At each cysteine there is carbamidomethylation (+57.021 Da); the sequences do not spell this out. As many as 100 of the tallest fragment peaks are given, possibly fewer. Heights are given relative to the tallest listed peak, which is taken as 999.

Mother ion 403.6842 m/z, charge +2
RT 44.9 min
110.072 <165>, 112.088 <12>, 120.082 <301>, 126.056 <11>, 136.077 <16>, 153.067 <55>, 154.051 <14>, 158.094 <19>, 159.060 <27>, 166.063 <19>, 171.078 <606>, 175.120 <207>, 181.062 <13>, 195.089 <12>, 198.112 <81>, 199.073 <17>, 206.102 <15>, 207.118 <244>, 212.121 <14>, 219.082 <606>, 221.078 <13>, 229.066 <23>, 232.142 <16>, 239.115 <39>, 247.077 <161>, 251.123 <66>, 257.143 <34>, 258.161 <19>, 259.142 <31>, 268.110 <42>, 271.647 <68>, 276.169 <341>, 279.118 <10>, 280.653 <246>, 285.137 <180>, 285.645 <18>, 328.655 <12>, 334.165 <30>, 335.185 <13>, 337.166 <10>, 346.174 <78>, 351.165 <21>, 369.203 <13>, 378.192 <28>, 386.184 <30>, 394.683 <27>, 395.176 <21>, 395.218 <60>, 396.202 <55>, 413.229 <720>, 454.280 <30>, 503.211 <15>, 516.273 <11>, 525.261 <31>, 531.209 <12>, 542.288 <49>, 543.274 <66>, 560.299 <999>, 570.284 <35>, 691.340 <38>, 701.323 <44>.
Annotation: y1 +R = 175.120; y2 +T = 276.169; y3 +H = 413.229; y4 +F = 560.299; y4++ = 280.653; y5 +M = 691.340; y5++ = 346.174; b2 +DM = 247.077; b4 +FH = 531.209; y1-NH3 = 158.094; y2-H2O = 258.161; y2-NH3 = 259.142; y3-H2O = 395.218; y3-NH3 = 396.202; y4-H2O = 542.288; y4-NH3 = 543.274; y4-H2O++ = 271.647; y5-H2O++ = 337.166; b2-H2O = 229.066; a2 = 219.082; a4 = 503.211; prec-H2O++ = 394.683; prec-NH3++ = 395.176; internal-HT = 239.115; internal-MF-CO = 251.123; internal-FH-CO = 257.143; internal-MF = 279.118; internal-FH = 285.137; internal-FHT = 386.184; immonium H = 110.072; immonium R-NH3 = 112.088; immonium F = 120.082
Rank 1: DMFHTR
Confidence: near certain, 99%
Monoisotopic mass: 805.3541 Da
Order taken from the database: none

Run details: In terms of species, the sample is from Homo sapiens. Peptides were fragmented with HCD.